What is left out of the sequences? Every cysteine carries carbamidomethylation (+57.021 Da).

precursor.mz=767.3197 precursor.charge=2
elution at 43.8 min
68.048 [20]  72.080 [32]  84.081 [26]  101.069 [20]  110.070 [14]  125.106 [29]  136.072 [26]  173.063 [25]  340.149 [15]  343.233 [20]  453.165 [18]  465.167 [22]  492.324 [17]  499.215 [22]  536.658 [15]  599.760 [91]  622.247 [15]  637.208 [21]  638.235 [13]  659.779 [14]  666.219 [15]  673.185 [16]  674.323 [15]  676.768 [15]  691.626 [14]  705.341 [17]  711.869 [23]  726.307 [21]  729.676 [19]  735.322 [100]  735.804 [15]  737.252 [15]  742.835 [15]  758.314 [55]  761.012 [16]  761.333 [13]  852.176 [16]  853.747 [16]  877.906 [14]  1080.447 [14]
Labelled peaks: no ion series assigned
Top candidate: no peptide assigned
Measured neutral mass: 1532.625 Da

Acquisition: Source species: Haloferax mediterranei ATCC 33500. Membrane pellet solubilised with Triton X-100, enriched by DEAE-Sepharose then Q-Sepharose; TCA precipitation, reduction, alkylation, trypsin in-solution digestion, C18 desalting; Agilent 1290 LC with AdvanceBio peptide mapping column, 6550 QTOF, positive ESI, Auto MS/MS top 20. Experimental condition: strain: R-4 (ATCC 33500); material: membrane fraction (detergent micelles); genotype: wild type; treatment: anaerobic with 50 mM nitrate (denitrifying); time: 6 days anaerobic incubation; medium: 20% salt water with 0.5% yeast extract; extract: Triton X-100 solubilised membrane proteins; method: reversed-phase peptide LC, positive ESI QTOF, Auto MS/MS. Digestion enzyme: trypsin. The data were collected using CID fragmentation.